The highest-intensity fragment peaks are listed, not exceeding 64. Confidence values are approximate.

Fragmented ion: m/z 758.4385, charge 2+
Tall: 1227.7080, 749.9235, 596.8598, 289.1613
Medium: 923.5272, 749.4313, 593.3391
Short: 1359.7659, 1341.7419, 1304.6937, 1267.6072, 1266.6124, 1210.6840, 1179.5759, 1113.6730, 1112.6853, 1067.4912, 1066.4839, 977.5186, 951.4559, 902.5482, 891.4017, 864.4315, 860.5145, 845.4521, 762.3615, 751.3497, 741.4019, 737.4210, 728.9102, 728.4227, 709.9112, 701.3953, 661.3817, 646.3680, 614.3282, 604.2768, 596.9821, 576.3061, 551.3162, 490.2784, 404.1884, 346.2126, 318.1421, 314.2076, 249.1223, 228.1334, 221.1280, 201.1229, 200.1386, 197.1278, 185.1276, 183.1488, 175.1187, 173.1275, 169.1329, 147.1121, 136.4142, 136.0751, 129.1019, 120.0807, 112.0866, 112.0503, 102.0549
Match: PPELRPLVPLDGGR [very high]
Theoretical neutral mass: 1514.8569 Da
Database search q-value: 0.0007
Precursor neutral mass: 1514.862 Da
Specificity: one end was not made by the enzyme
Peaks accounted for: 175.12 is y1 +R, 289.16 is y3 +GG, 404.19 is y4 +D, 614.33 is y6 +PL, 923.53 is y9 +PLV, 596.86 is y11^2 +LR, 661.38 is y12^2 +E, 709.91 is y13^2 +P, 593.34 is b5, 902.55 is b8 +PLV, 1112.69 is b10 +PL, 1227.71 is b11 +D, 1341.74 is b13 +GG, 701.40 is y13-NH3^2, 1210.68 is b11-NH3, 749.43 is p-H2O^2, 749.92 is p-NH3^2, 169.13 is VP-CO internal, 197.13 is VP internal, 102.05 is imm E, 112.09 is imm R-NH3

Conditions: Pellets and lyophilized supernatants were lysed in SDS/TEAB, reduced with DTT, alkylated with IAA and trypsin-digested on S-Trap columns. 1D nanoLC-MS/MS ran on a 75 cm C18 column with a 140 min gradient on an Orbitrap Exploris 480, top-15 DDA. The sample was digested using trypsin. Instrument: Orbitrap Exploris 480 (fragmentation by HCD).